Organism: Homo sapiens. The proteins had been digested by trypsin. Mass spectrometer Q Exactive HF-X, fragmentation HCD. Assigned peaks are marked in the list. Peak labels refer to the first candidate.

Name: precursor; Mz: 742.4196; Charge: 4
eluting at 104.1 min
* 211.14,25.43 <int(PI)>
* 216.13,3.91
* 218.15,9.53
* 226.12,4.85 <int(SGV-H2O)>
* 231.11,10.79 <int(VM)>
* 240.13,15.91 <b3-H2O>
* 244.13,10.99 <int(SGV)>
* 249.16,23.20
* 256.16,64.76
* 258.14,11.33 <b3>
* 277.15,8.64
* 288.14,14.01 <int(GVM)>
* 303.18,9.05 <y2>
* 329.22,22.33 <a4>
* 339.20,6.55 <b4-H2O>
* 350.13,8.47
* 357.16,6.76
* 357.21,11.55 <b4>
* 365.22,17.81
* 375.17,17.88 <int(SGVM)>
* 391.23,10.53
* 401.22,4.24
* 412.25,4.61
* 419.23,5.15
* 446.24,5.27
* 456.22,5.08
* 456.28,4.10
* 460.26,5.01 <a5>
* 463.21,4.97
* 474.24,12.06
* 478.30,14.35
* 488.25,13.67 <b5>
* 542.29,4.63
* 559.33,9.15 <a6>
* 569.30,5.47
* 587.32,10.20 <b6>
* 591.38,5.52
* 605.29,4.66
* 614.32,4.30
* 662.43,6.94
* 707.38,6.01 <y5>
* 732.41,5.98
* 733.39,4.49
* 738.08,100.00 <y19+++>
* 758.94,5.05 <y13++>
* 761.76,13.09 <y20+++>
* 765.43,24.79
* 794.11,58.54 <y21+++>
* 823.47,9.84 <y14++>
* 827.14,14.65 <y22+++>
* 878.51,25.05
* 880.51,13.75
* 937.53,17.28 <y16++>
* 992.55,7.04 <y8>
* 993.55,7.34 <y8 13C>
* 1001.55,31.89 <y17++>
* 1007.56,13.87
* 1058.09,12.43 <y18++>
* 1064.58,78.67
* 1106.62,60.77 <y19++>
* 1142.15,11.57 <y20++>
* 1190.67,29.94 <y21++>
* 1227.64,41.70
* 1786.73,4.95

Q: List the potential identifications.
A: LSGVMVPAPIQDLEALRALTALFKEQR, almost certain
Apparently also in the isolation window: AALYGELCALLFAK, 2+, precursor 741.90. Ions: y2 218.15, b3 256.16, y3 365.22, b4 419.23, y4 478.30, y5 591.38, b6 605.29, y6 662.43, y7 765.43, y8 878.51, y9 1007.56, y10 1064.58, y11 1227.64